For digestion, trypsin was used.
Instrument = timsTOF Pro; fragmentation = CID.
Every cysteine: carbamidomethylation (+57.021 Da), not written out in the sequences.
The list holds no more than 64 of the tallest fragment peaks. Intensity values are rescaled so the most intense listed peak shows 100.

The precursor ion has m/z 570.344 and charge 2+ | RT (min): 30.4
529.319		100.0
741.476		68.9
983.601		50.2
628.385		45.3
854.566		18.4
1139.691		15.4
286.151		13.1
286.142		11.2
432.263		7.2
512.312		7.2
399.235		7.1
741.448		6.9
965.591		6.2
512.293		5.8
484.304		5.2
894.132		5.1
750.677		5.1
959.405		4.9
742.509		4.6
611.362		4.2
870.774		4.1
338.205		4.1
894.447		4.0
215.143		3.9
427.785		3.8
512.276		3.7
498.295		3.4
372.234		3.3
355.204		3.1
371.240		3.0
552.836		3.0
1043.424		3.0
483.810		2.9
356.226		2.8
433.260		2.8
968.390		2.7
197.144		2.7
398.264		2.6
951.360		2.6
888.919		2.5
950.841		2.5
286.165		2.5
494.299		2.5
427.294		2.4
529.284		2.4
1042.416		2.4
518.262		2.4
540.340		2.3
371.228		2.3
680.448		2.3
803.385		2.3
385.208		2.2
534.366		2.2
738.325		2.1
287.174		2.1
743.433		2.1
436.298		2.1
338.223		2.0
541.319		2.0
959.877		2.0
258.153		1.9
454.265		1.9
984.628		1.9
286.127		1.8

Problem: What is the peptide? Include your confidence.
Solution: GVEILVPKER
Certainty: 0.99

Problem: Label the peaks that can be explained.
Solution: 432.263 [y3] | 529.319 [y4] | 628.385 [y5] | 741.476 [y6] | 371.240 [y6 2+] | 854.566 [y7] | 427.785 [y7 2+] | 983.601 [y8] | 286.142 [b3] | 399.235 [b4] | 512.312 [b5] | 286.151 [y2-H2O] | 512.293 [y4-NH3] | 611.362 [y5-NH3] | 965.591 [y8-H2O] | 494.299 [b5-H2O] | 258.153 [a3] | 1139.691 [prec] | 355.204 [internal-PKE] | 356.226 [internal-EIL]

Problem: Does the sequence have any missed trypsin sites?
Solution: 1 found, after K8.